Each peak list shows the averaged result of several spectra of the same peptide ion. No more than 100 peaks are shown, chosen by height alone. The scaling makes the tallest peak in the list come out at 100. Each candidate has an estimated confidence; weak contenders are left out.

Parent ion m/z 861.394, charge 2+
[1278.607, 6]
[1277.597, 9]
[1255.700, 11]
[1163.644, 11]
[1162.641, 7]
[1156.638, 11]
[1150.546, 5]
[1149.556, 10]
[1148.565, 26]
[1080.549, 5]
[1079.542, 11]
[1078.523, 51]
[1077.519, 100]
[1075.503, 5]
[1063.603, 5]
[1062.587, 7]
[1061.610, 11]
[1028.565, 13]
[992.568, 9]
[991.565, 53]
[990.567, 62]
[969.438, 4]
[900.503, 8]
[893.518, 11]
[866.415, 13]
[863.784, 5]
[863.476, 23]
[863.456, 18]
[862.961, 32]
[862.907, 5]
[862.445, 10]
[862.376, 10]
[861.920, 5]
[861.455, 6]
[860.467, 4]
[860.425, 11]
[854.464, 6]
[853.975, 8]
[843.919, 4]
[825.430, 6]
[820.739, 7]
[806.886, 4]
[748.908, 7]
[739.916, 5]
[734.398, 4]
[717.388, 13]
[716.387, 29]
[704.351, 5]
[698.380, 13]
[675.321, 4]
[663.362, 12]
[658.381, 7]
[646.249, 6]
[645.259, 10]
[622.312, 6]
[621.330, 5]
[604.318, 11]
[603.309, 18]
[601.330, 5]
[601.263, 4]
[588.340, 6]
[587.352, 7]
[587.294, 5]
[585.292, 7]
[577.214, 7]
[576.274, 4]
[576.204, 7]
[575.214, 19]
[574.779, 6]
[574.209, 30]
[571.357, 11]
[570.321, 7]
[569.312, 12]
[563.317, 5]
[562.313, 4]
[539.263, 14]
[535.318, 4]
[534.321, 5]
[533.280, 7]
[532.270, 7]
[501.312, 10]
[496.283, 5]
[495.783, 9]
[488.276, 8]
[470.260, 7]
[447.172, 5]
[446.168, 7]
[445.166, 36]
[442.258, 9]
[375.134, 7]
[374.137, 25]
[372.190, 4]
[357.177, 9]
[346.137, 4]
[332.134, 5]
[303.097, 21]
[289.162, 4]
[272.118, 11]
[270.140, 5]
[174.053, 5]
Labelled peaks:
y2 289.16
y4 501.31
y5 588.34
y7 866.42
y9 1077.52
y9²⁺ 539.26
y10 1148.57
y10²⁺ 574.78
y11 1277.60
b1 174.05
b2 303.10
b3 374.14
b4 445.17
b5 574.21
b6 645.26
a3 346.14
int EAA 272.12
int PNYDS 577.21
b3 isotope 375.13
b4 isotope 446.17
b5 isotope 575.21
y9 isotope 1078.52
y9 2nd isotope 1079.54
y9 3rd isotope 1080.55
y10 isotope 1149.56
y10 2nd isotope 1150.55
y11 isotope 1278.61
Likeliest peptide: (ac)-MEAAEAPNYDSIVNR (firm, 99%)
PTMs: acetylation on the N-terminus | Matched intensity: 39% | Cleavages seen: 10 of 14 | Order not shown by the fragments: P7-N8, Y9-D10, I12-V13, N14-R15

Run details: Sample organism: Zea mays. Fragmentation used: CID.